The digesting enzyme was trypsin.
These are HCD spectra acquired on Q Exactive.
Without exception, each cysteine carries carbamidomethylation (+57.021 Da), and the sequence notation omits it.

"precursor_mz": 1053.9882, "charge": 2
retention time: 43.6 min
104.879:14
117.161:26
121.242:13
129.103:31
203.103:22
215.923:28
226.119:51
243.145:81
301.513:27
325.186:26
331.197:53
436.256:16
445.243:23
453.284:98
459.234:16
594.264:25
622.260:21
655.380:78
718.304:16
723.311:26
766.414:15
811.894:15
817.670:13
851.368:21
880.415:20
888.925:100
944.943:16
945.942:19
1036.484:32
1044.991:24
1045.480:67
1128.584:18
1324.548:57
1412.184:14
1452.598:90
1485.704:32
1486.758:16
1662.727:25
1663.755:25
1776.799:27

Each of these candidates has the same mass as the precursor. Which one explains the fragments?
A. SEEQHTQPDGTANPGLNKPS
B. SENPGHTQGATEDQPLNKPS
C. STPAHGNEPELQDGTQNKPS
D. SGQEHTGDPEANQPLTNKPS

(B)

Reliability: 99%
Fragment ions: 203.10 -> y(2), 226.12 -> internal-QP, 243.15 -> internal-NK, 325.19 -> internal-PLN, 331.20 -> y(3), 445.24 -> y(4), 453.28 -> internal-PLNK, 594.26 -> a(6), 622.26 -> b(6), 655.38 -> y(6), 723.31 -> b(7), 766.41 -> y(7)-17, 811.89 -> y(15)(2+), 851.37 -> b(8), 880.42 -> y(17)-17(2+), 888.93 -> y(17)(2+), 945.94 -> y(18)(2+), 1044.99 -> parent-18(2+), 1045.48 -> parent-17(2+), 1324.55 -> b(13), 1452.60 -> b(14), 1485.70 -> y(14), 1662.73 -> b(16), 1776.80 -> b(17)